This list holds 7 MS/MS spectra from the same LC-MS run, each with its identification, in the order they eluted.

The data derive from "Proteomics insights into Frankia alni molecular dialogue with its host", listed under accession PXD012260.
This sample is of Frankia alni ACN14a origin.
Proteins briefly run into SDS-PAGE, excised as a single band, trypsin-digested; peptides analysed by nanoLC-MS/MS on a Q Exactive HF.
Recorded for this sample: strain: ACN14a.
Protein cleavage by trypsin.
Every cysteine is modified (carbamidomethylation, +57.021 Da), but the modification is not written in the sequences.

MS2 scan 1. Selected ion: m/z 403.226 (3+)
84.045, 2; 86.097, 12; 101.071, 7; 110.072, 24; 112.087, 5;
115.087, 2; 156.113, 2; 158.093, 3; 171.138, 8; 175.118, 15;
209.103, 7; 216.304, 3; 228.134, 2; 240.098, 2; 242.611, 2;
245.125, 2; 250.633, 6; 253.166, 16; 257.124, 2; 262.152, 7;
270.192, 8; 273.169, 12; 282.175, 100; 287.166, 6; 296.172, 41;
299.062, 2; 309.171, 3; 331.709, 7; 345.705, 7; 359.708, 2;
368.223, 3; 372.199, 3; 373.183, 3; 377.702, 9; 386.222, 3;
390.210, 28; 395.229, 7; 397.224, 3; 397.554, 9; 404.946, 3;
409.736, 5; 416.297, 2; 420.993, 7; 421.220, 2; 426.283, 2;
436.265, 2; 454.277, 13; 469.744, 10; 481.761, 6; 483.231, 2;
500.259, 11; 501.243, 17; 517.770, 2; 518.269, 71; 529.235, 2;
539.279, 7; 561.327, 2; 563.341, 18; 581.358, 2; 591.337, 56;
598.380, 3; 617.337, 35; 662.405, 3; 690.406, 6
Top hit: IRPSHVQQSR, 99%
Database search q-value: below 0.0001; Taxon: Frankia alni; Residues the ladder does not order: I1-R2
Peak annotations:
84.045, 2 <immonium Q-NH3>; 86.097, 12 <immonium L/I>; 101.071, 7 <immonium Q>; 110.072, 24 <immonium H>; 112.087, 5 <immonium R-NH3>;
115.087, 2 <unknown>; 156.113, 2 <unknown>; 158.093, 3 <y1-NH3>; 171.138, 8 <unknown>; 175.118, 15 <y1>;
209.103, 7 <unknown>; 216.304, 3 <unknown>; 228.134, 2 <VQ internal>; 240.098, 2 <unknown>; 242.611, 2 <unknown>;
245.125, 2 <y2-NH3>; 250.633, 6 <y4-H2O(2+)>; 253.166, 16 <b2-NH3>; 257.124, 2 <QQ internal>; 262.152, 7 <y2>;
270.192, 8 <b2>; 273.169, 12 <unknown>; 282.175, 100 <unknown>; 287.166, 6 <b5-H2O(2+)>; 296.172, 41 <b5(2+)>;
299.062, 2 <unknown>; 309.171, 3 <y5(2+)>; 331.709, 7 <unknown>; 345.705, 7 <b6(2+)>; 359.708, 2 <unknown>;
368.223, 3 <unknown>; 372.199, 3 <y3-H2O>; 373.183, 3 <y3-NH3>; 377.702, 9 <y6(2+)>; 386.222, 3 <unknown>;
390.210, 28 <y3>; 395.229, 7 <unknown>; 397.224, 3 <p-H2O(3+)>; 397.554, 9 <p-NH3(3+)>; 404.946, 3 <unknown>;
409.736, 5 <b7(2+)>; 416.297, 2 <unknown>; 420.993, 7 <unknown>; 421.220, 2 <y7(2+)>; 426.283, 2 <a4>;
436.265, 2 <b4-H2O>; 454.277, 13 <b4>; 469.744, 10 <y8(2+)>; 481.761, 6 <unknown>; 483.231, 2 <unknown>;
500.259, 11 <y4-H2O>; 501.243, 17 <y4-NH3>; 517.770, 2 <unknown>; 518.269, 71 <y4>; 529.235, 2 <unknown>;
539.279, 7 <y9-NH3(2+)>; 561.327, 2 <unknown>; 563.341, 18 <a5>; 581.358, 2 <unknown>; 591.337, 56 <b5>;
598.380, 3 <unknown>; 617.337, 35 <y5>; 662.405, 3 <a6>; 690.406, 6 <b6>

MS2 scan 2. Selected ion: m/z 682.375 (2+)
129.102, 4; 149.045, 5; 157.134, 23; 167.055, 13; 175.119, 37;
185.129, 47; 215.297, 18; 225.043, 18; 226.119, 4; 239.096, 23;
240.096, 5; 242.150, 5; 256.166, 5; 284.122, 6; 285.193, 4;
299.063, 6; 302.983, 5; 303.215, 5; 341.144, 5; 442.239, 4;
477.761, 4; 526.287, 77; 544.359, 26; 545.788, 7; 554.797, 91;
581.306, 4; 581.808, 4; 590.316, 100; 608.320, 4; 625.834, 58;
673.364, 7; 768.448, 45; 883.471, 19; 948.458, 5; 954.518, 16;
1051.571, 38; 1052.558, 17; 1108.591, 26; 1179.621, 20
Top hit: IAAGPADSHGAIKR, 99%
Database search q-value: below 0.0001; Taxon: Frankia alni; Residues the ladder does not order: S8-H9, G10-A11
Peak annotations:
129.102, 4 <unknown>; 149.045, 5 <unknown>; 157.134, 23 <a2>; 167.055, 13 <unknown>; 175.119, 37 <y1>;
185.129, 47 <b2>; 215.297, 18 <unknown>; 225.043, 18 <unknown>; 226.119, 4 <AGP internal>; 239.096, 23 <unknown>;
240.096, 5 <unknown>; 242.150, 5 <GAI internal>; 256.166, 5 <b3>; 284.122, 6 <PAD internal>; 285.193, 4 <unknown>;
299.063, 6 <unknown>; 302.983, 5 <unknown>; 303.215, 5 <y2>; 341.144, 5 <GPAD internal>; 442.239, 4 <y8(2+)>;
477.761, 4 <y9(2+)>; 526.287, 77 <y10(2+)>; 544.359, 26 <y5>; 545.788, 7 <y11-H2O(2+)>; 554.797, 91 <y11(2+)>;
581.306, 4 <y12-H2O(2+)>; 581.808, 4 <y12-NH3(2+)>; 590.316, 100 <y12(2+)>; 608.320, 4 <unknown>; 625.834, 58 <y13(2+)>;
673.364, 7 <unknown>; 768.448, 45 <y7>; 883.471, 19 <y8>; 948.458, 5 <b11>; 954.518, 16 <y9>;
1051.571, 38 <y10>; 1052.558, 17 <unknown>; 1108.591, 26 <y11>; 1179.621, 20 <y12>

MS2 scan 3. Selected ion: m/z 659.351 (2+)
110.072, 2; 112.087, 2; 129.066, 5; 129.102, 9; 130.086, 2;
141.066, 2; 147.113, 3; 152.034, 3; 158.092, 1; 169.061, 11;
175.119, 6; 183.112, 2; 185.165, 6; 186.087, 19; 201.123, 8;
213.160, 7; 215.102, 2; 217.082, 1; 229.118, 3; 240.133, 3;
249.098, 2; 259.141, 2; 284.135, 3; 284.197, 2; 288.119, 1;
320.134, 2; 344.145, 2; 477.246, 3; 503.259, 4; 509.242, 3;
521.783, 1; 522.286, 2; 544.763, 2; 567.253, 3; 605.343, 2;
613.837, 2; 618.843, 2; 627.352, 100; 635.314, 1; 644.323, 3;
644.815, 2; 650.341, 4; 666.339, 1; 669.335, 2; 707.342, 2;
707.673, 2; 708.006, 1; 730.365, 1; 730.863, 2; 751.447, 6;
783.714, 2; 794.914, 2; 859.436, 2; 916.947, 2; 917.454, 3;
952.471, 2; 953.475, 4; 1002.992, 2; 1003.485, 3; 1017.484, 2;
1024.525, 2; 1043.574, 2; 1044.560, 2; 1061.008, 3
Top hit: VLAPVRDSGM(ox)TR, 90%
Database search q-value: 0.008; Taxon: Frankia alni; Residues the ladder does not order: V1-L2, P4-D7, S8-T11
Peak annotations:
110.072, 2 <unknown>; 112.087, 2 <immonium R-NH3>; 129.066, 5 <unknown>; 129.102, 9 <unknown>; 130.086, 2 <unknown>;
141.066, 2 <unknown>; 147.113, 3 <unknown>; 152.034, 3 <unknown>; 158.092, 1 <y1-NH3>; 169.061, 11 <unknown>;
175.119, 6 <y1>; 183.112, 2 <unknown>; 185.165, 6 <a2>; 186.087, 19 <unknown>; 201.123, 8 <unknown>;
213.160, 7 <b2>; 215.102, 2 <unknown>; 217.082, 1 <unknown>; 229.118, 3 <unknown>; 240.133, 3 <unknown>;
249.098, 2 <unknown>; 259.141, 2 <y2-NH3>; 284.135, 3 <unknown>; 284.197, 2 <b3>; 288.119, 1 <unknown>;
320.134, 2 <unknown>; 344.145, 2 <unknown>; 477.246, 3 <unknown>; 503.259, 4 <y5-CH4SO>; 509.242, 3 <y9-NH3(2+)>;
521.783, 1 <unknown>; 522.286, 2 <unknown>; 544.763, 2 <y10-NH3(2+)>; 567.253, 3 <y5>; 605.343, 2 <unknown>;
613.837, 2 <unknown>; 618.843, 2 <unknown>; 627.352, 100 <p-CH4SO(2+)>; 635.314, 1 <unknown>; 644.323, 3 <unknown>;
644.815, 2 <unknown>; 650.341, 4 <p-H2O(2+)>; 666.339, 1 <unknown>; 669.335, 2 <unknown>; 707.342, 2 <unknown>;
707.673, 2 <unknown>; 708.006, 1 <unknown>; 730.365, 1 <unknown>; 730.863, 2 <unknown>; 751.447, 6 <b7>;
783.714, 2 <unknown>; 794.914, 2 <unknown>; 859.436, 2 <unknown>; 916.947, 2 <unknown>; 917.454, 3 <unknown>;
952.471, 2 <unknown>; 953.475, 4 <unknown>; 1002.992, 2 <unknown>; 1003.485, 3 <unknown>; 1017.484, 2 <y9-NH3>;
1024.525, 2 <b10-H2O>; 1043.574, 2 <unknown>; 1044.560, 2 <unknown>; 1061.008, 3 <unknown>

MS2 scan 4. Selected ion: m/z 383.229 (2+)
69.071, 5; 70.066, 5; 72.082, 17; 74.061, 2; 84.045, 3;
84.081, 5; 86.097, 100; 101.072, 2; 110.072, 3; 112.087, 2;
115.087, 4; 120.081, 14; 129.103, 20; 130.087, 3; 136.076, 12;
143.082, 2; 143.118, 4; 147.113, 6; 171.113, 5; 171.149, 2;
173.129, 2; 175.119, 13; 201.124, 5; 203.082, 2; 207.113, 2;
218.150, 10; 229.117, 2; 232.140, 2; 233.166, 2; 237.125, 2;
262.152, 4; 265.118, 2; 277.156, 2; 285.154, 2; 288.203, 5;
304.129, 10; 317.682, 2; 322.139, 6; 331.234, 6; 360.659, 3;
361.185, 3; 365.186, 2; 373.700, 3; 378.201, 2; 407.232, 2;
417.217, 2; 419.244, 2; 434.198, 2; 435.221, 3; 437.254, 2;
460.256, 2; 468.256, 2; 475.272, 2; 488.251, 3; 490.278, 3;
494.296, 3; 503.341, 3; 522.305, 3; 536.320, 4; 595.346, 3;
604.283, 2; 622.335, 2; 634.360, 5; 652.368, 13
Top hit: IGTYLAK, 99%
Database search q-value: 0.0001; Taxon: Frankia alni; Residues the ladder does not order: none
Peak annotations:
69.071, 5 <unknown>; 70.066, 5 <unknown>; 72.082, 17 <unknown>; 74.061, 2 <immonium T>; 84.045, 3 <unknown>;
84.081, 5 <immonium K-NH3>; 86.097, 100 <immonium L/I>; 101.072, 2 <unknown>; 110.072, 3 <unknown>; 112.087, 2 <unknown>;
115.087, 4 <unknown>; 120.081, 14 <unknown>; 129.103, 20 <y1-H2O>; 130.087, 3 <y1-NH3>; 136.076, 12 <immonium Y>;
143.082, 2 <unknown>; 143.118, 4 <a2>; 147.113, 6 <y1>; 171.113, 5 <b2>; 171.149, 2 <unknown>;
173.129, 2 <unknown>; 175.119, 13 <unknown>; 201.124, 5 <y2-NH3>; 203.082, 2 <unknown>; 207.113, 2 <unknown>;
218.150, 10 <y2>; 229.117, 2 <unknown>; 232.140, 2 <unknown>; 233.166, 2 <unknown>; 237.125, 2 <TY-CO internal>;
262.152, 4 <unknown>; 265.118, 2 <TY internal>; 277.156, 2 <YL internal>; 285.154, 2 <unknown>; 288.203, 5 <unknown>;
304.129, 10 <GTY-H2O internal>; 317.682, 2 <y6-H2O(2+)>; 322.139, 6 <GTY internal>; 331.234, 6 <y3>; 360.659, 3 <unknown>;
361.185, 3 <unknown>; 365.186, 2 <unknown>; 373.700, 3 <unknown>; 378.201, 2 <TYL internal>; 407.232, 2 <a4>;
417.217, 2 <b4-H2O>; 419.244, 2 <unknown>; 434.198, 2 <unknown>; 435.221, 3 <b4>; 437.254, 2 <unknown>;
460.256, 2 <unknown>; 468.256, 2 <unknown>; 475.272, 2 <unknown>; 488.251, 3 <unknown>; 490.278, 3 <unknown>;
494.296, 3 <y4>; 503.341, 3 <unknown>; 522.305, 3 <unknown>; 536.320, 4 <unknown>; 595.346, 3 <y5>;
604.283, 2 <unknown>; 622.335, 2 <unknown>; 634.360, 5 <y6-H2O>; 652.368, 13 <y6>

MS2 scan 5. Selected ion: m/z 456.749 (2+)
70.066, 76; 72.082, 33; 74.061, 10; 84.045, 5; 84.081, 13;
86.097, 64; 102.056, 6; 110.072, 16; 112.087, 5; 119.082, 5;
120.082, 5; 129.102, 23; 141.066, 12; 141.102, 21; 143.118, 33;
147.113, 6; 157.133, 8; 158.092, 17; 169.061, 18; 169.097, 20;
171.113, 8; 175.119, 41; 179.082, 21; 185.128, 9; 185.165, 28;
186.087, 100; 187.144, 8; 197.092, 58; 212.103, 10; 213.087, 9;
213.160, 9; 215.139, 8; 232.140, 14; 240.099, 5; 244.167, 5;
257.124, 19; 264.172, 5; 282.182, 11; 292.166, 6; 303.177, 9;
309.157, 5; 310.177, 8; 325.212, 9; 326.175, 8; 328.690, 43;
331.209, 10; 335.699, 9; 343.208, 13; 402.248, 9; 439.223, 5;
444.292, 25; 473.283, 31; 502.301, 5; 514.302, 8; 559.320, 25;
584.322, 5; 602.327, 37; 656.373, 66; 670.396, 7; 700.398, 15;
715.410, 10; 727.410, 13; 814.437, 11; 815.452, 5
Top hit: ANAPDLVGR, 99%
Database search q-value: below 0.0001; Taxon: Frankia alni; Residues the ladder does not order: A1-N2
Peak annotations:
70.066, 76 <immonium P>; 72.082, 33 <immonium V>; 74.061, 10 <unknown>; 84.045, 5 <unknown>; 84.081, 13 <unknown>;
86.097, 64 <immonium L/I>; 102.056, 6 <unknown>; 110.072, 16 <unknown>; 112.087, 5 <immonium R-NH3>; 119.082, 5 <unknown>;
120.082, 5 <unknown>; 129.102, 23 <unknown>; 141.066, 12 <unknown>; 141.102, 21 <AP-CO internal>; 143.118, 33 <unknown>;
147.113, 6 <unknown>; 157.133, 8 <unknown>; 158.092, 17 <a2>; 169.061, 18 <b2-NH3>; 169.097, 20 <AP internal>;
171.113, 8 <unknown>; 175.119, 41 <y1>; 179.082, 21 <unknown>; 185.128, 9 <unknown>; 185.165, 28 <LV-CO internal>;
186.087, 100 <b2>; 187.144, 8 <unknown>; 197.092, 58 <unknown>; 212.103, 10 <unknown>; 213.087, 9 <PD internal>;
213.160, 9 <LV internal>; 215.139, 8 <unknown>; 232.140, 14 <y2>; 240.099, 5 <b3-NH3>; 244.167, 5 <unknown>;
257.124, 19 <b3>; 264.172, 5 <unknown>; 282.182, 11 <unknown>; 292.166, 6 <unknown>; 303.177, 9 <unknown>;
309.157, 5 <unknown>; 310.177, 8 <unknown>; 325.212, 9 <unknown>; 326.175, 8 <unknown>; 328.690, 43 <y6(2+)>;
331.209, 10 <y3>; 335.699, 9 <unknown>; 343.208, 13 <unknown>; 402.248, 9 <unknown>; 439.223, 5 <unknown>;
444.292, 25 <y4>; 473.283, 31 <unknown>; 502.301, 5 <unknown>; 514.302, 8 <unknown>; 559.320, 25 <y5>;
584.322, 5 <unknown>; 602.327, 37 <unknown>; 656.373, 66 <y6>; 670.396, 7 <unknown>; 700.398, 15 <unknown>;
715.410, 10 <unknown>; 727.410, 13 <y7>; 814.437, 11 <unknown>; 815.452, 5 <unknown>

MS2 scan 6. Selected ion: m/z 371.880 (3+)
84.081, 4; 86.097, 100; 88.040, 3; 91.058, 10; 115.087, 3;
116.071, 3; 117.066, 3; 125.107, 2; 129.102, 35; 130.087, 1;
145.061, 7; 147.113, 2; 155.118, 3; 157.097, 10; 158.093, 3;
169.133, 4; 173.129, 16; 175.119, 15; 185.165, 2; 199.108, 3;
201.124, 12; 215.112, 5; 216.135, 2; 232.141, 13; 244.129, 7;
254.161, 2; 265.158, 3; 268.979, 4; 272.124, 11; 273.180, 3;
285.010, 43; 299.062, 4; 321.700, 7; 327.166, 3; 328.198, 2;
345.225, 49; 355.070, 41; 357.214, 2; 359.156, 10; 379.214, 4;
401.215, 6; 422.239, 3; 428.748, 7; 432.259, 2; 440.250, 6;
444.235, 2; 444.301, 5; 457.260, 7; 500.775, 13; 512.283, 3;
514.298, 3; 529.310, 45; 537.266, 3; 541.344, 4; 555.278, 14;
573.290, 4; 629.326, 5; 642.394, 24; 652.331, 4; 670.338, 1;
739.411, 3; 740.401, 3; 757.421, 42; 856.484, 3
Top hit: LSGVDLPREK, 99%
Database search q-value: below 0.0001; Taxon: Frankia alni; Residues the ladder does not order: R8-E9
Peak annotations:
84.081, 4 <immonium K-NH3>; 86.097, 100 <immonium L/I>; 88.040, 3 <immonium D>; 91.058, 10 <unknown>; 115.087, 3 <unknown>;
116.071, 3 <unknown>; 117.066, 3 <SG-CO internal>; 125.107, 2 <unknown>; 129.102, 35 <y1-H2O>; 130.087, 1 <y1-NH3>;
145.061, 7 <SG internal>; 147.113, 2 <y1>; 155.118, 3 <unknown>; 157.097, 10 <GV internal>; 158.093, 3 <unknown>;
169.133, 4 <unknown>; 173.129, 16 <a2>; 175.119, 15 <unknown>; 185.165, 2 <unknown>; 199.108, 3 <unknown>;
201.124, 12 <b2>; 215.112, 5 <unknown>; 216.135, 2 <unknown>; 232.141, 13 <unknown>; 244.129, 7 <SGV internal>;
254.161, 2 <PR internal>; 265.158, 3 <y4(2+)>; 268.979, 4 <unknown>; 272.124, 11 <GVD internal>; 273.180, 3 <unknown>;
285.010, 43 <unknown>; 299.062, 4 <unknown>; 321.700, 7 <y5(2+)>; 327.166, 3 <unknown>; 328.198, 2 <unknown>;
345.225, 49 <unknown>; 355.070, 41 <unknown>; 357.214, 2 <b4>; 359.156, 10 <SGVD internal>; 379.214, 4 <y6(2+)>;
401.215, 6 <unknown>; 422.239, 3 <unknown>; 428.748, 7 <y7(2+)>; 432.259, 2 <y3>; 440.250, 6 <unknown>;
444.235, 2 <unknown>; 444.301, 5 <unknown>; 457.260, 7 <y8(2+)>; 500.775, 13 <y9(2+)>; 512.283, 3 <y4-NH3>;
514.298, 3 <unknown>; 529.310, 45 <y4>; 537.266, 3 <unknown>; 541.344, 4 <unknown>; 555.278, 14 <unknown>;
573.290, 4 <unknown>; 629.326, 5 <unknown>; 642.394, 24 <y5>; 652.331, 4 <unknown>; 670.338, 1 <unknown>;
739.411, 3 <y6-H2O>; 740.401, 3 <y6-NH3>; 757.421, 42 <y6>; 856.484, 3 <y7>
Probably co-isolated: ESKLDPVIGR, 3+, precursor 371.88. Ions: y1 175.119, y2 232.141, y3 345.225, y5 541.344, b5 573.290, b6 670.338

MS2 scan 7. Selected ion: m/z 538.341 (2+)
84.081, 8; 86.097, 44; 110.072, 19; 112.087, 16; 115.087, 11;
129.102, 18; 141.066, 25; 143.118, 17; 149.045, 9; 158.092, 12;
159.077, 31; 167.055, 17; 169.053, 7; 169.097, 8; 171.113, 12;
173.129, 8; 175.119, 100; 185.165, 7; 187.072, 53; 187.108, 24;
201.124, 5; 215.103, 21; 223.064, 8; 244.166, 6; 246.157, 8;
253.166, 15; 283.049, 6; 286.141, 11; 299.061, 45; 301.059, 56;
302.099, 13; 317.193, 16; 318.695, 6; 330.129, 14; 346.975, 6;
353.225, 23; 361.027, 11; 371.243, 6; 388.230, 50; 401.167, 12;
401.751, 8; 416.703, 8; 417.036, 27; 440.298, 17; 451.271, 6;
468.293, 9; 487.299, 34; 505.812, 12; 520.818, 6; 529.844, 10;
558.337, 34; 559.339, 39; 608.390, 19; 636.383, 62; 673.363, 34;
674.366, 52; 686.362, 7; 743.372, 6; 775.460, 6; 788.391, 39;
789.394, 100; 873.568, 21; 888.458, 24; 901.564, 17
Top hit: GLLRPAPPVR, 99%
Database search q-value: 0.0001; Taxon: Frankia alni; Residues the ladder does not order: G1-L2, L3-R4, P5-A6
Peak annotations:
84.081, 8 <unknown>; 86.097, 44 <immonium L/I>; 110.072, 19 <unknown>; 112.087, 16 <immonium R-NH3>; 115.087, 11 <unknown>;
129.102, 18 <unknown>; 141.066, 25 <unknown>; 143.118, 17 <a2>; 149.045, 9 <unknown>; 158.092, 12 <y1-NH3>;
159.077, 31 <unknown>; 167.055, 17 <unknown>; 169.053, 7 <unknown>; 169.097, 8 <unknown>; 171.113, 12 <b2>;
173.129, 8 <unknown>; 175.119, 100 <y1>; 185.165, 7 <unknown>; 187.072, 53 <unknown>; 187.108, 24 <unknown>;
201.124, 5 <unknown>; 215.103, 21 <unknown>; 223.064, 8 <unknown>; 244.166, 6 <unknown>; 246.157, 8 <unknown>;
253.166, 15 <unknown>; 283.049, 6 <unknown>; 286.141, 11 <unknown>; 299.061, 45 <unknown>; 301.059, 56 <unknown>;
302.099, 13 <unknown>; 317.193, 16 <unknown>; 318.695, 6 <y6(2+)>; 330.129, 14 <unknown>; 346.975, 6 <unknown>;
353.225, 23 <b7(2+)>; 361.027, 11 <unknown>; 371.243, 6 <y3>; 388.230, 50 <y7-NH3(2+)>; 401.167, 12 <unknown>;
401.751, 8 <b8(2+)>; 416.703, 8 <unknown>; 417.036, 27 <unknown>; 440.298, 17 <b4>; 451.271, 6 <y4-NH3>;
468.293, 9 <y4>; 487.299, 34 <unknown>; 505.812, 12 <unknown>; 520.818, 6 <unknown>; 529.844, 10 <unknown>;
558.337, 34 <unknown>; 559.339, 39 <unknown>; 608.390, 19 <b6>; 636.383, 62 <y6>; 673.363, 34 <unknown>;
674.366, 52 <unknown>; 686.362, 7 <unknown>; 743.372, 6 <unknown>; 775.460, 6 <y7-NH3>; 788.391, 39 <unknown>;
789.394, 100 <unknown>; 873.568, 21 <a9>; 888.458, 24 <unknown>; 901.564, 17 <b9>
Probably co-isolated: ADVDDAVAAAR, 2+, precursor 537.26. Ions: b2 187.072, y2 246.157, b3 286.141, y3 317.193, b4 401.167, y5 487.299, y6 558.337, y7 673.363, y8 788.391